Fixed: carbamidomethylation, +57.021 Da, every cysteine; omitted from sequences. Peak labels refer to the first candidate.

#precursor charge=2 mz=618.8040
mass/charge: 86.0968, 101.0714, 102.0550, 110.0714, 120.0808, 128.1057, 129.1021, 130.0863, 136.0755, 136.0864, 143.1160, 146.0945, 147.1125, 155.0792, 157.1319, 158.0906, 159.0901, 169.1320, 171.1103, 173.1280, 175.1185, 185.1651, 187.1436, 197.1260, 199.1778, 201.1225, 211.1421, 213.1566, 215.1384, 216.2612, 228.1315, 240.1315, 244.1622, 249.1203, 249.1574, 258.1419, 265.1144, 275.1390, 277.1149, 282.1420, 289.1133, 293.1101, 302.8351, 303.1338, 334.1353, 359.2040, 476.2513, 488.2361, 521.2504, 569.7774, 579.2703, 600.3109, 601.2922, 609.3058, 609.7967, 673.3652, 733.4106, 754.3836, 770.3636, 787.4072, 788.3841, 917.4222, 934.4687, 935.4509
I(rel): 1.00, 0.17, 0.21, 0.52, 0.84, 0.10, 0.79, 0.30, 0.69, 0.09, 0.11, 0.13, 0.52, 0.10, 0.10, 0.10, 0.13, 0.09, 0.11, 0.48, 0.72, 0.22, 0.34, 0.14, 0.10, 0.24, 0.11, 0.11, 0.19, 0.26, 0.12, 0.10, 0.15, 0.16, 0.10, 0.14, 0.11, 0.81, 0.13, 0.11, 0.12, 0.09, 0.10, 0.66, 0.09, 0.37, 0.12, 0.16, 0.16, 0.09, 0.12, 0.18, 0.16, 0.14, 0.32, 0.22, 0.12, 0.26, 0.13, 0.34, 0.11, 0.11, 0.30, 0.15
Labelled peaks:
mz,ion
175.1185,y1 +R
359.2040,y3 +PS
673.3652,y6 +GKE
787.4072,y7 +N
934.4687,y8 +F
303.1338,b2 +[Delta:H(2)C(2)]-EF
488.2361,b8++
158.0906,y1-NH3
275.1390,a2
609.7967,prec-H2O++
102.0550,immonium E
120.0808,immonium F
Leading candidate: [Delta:H(2)C(2)]-EFFNGKEPSR [70%]
Precursor neutral mass: 1235.593 Da

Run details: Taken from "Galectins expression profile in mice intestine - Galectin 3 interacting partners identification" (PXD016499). The sample was sourced from Mus musculus. Peptides were produced with trypsin as the protease. Fragment ions were generated by HCD.